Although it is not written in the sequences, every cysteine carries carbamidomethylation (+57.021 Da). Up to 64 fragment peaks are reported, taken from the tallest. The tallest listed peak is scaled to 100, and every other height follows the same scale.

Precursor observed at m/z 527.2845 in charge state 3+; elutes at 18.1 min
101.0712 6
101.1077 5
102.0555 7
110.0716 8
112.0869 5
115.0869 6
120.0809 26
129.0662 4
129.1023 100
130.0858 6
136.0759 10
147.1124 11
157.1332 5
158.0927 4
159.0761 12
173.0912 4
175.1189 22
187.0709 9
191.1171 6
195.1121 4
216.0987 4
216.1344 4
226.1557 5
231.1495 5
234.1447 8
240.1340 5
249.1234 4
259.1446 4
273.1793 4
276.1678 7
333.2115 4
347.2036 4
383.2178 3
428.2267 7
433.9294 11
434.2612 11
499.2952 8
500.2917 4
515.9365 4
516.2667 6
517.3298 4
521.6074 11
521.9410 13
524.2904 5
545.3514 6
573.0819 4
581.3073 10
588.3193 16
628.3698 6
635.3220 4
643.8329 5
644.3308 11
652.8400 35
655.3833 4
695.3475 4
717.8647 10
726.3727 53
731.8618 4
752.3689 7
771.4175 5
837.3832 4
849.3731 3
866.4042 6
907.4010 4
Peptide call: KFEQMKQDRITR
Match confidence: very strong, 99%
Formula: C67H114N22O20S; Precursor mass error: +1.0 ppm; Matched intensity: 43%; Bonds covered: 7 of 11; From protein: Polyadenylate-binding protein 1 (PABPC1, P11940); Order not fixed by the main ion series: M5-D8, R9-I10
Assignments: y1+ = 175.1189, y4+ = 545.3514, y4++ = 273.1793, y8++ = 524.2904, y9++ = 588.3193, y11++ = 726.3727, b2+ = 276.1678, b10++ = 652.8400, y1-NH3+ = 158.0927, y6-NH3+ = 771.4175, y11-NH3++ = 717.8647, b2-NH3+ = 259.1446, b10-H2O++ = 643.8329, b10-NH3++ = 644.3308, a1+ = 101.1077, precursor-NH3+++ = 521.6074, immonium Q = 101.0712, immonium E = 102.0555, immonium R-NH3 = 112.0869, immonium F = 120.0809, precursor-NH3+++ M+1 = 521.9410

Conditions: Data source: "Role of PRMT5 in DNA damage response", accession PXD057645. The sample was obtained from Homo sapiens. Proteins were proteolysed with trypsin. MS/MS on Orbitrap Exploris 240, fragmentation by HCD.